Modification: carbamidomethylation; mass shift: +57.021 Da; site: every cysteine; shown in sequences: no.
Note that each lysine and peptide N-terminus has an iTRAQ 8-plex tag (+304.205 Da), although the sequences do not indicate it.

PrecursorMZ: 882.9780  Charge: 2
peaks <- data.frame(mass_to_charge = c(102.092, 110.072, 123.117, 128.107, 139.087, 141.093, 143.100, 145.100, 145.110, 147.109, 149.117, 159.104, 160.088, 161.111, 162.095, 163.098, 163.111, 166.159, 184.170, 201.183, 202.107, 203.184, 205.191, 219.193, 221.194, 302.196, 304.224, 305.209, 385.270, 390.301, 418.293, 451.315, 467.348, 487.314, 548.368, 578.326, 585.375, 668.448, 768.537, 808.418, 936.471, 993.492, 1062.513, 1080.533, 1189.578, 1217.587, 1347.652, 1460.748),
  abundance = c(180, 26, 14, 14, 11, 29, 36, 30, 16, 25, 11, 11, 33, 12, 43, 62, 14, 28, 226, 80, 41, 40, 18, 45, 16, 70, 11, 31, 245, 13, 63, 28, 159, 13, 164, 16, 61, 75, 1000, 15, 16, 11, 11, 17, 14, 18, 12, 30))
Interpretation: LCTEQGSHPK, high
PTMs: only the fixed ones | Formula: C61[13C]14H125N21[15N]2O23S | Matched intensity: 14% | Bond coverage: 8 of 9 | Observed mass: 1763.941 Da | Residues the ladder does not order: T3-E4
Fragment ions:
110.072 → imm H
305.209 → whole tag
390.301 → a(1)
418.293 → b(1)
451.315 → y(1)
548.368 → y(2)
578.326 → b(2)
808.418 → b(4)
936.471 → b(5)
993.492 → b(6)
1062.513 → b(7)-H2O
1080.533 → b(7)
1217.587 → b(8)
1347.652 → y(9)

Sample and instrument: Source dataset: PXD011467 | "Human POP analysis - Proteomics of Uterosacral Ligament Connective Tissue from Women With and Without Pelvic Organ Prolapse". The analysed material came from Homo sapiens. Digested with trypsin. The mass spectrometer was Q Exactive.